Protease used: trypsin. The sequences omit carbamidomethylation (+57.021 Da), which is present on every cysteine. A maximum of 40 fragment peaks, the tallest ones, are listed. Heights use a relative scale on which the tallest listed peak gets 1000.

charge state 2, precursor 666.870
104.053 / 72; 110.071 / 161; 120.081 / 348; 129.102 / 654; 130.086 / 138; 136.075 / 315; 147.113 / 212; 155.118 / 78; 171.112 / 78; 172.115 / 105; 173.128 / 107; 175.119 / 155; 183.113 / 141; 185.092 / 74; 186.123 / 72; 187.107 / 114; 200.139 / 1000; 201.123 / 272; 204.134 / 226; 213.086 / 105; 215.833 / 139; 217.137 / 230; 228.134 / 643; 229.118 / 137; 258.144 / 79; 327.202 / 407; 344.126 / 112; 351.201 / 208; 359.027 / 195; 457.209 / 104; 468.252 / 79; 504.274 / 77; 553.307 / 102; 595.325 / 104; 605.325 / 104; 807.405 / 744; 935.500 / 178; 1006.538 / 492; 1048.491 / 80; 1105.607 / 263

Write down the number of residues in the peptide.
Residue count: 12.

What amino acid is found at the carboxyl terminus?
K, lysine.

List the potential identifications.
{"NLVAKPDMLFGK": "99%"}

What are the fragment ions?
imm(M) at 104.053, imm(F) at 120.081, y1-H2O at 129.102, y1-NH3 at 130.086, y1 at 147.113, internal VA at 171.112, internal PD-CO at 185.092, y2-H2O at 186.123, y2-NH3 at 187.107, a2 at 200.139, y2 at 204.134, internal PD at 213.086, b2 at 228.134, b3 at 327.202, internal PDM at 344.126, y3 at 351.201, internal PDML at 457.209, y8++ at 468.252, y10++ at 553.307, y5 at 595.325, y7 at 807.405, y8 at 935.500, y9 at 1006.538, y10 at 1105.607

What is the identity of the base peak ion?
m/z 200.139 is a2: the first 2 residues (NL), charge 1+, minus CO.